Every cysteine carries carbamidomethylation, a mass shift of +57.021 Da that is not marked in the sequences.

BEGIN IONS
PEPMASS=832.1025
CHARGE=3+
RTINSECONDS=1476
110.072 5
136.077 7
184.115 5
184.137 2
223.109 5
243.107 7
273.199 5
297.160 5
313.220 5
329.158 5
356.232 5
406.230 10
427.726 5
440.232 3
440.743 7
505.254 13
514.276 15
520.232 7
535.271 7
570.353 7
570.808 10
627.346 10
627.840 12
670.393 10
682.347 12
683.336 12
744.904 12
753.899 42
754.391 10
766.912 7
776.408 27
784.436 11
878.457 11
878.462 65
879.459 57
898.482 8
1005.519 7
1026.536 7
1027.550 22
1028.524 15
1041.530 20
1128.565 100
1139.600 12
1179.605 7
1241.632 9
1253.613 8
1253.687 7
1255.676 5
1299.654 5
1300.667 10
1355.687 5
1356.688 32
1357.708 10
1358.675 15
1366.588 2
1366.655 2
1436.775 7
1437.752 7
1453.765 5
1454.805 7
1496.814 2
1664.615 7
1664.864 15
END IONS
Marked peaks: 136.077: imm Y | 243.107: int. NQ | 356.232: b3+ | 406.230: y4+ | 440.743: b8-H2O++ | 505.254: b9-NH3++ | 535.271: y5+ | 670.393: b6+ | 682.347: y6+ | 784.436: b7+ | 878.462: y8+ | 879.459: y8+ isotope | 898.482: b8+ | 1026.536: b9+ | 1041.530: y9+ | 1128.565: y10+ | 1139.600: b10+ | 1179.605: b11-NH3+ | 1241.632: y11+ | 1355.687: y13+ | 1436.775: b14-NH3+ | 1453.765: b14+
Top candidate: KLNNVTNNQLGGLSYPVFETSAK
Confidence: 99%
Calculated monoisotopic mass: 2493.2864 Da; Precursor error: -0.3 ppm; Share of listed intensity explained: 49%; Cleavages seen: 13 of 22; Residues whose order the peaks leave open: K1-N3, N4-T6, P16-V17, T20-K23

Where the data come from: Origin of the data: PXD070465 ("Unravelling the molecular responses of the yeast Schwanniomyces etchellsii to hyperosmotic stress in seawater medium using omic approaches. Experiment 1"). The enzyme used for digestion was trypsin. Data were collected on TripleTOF 6600+.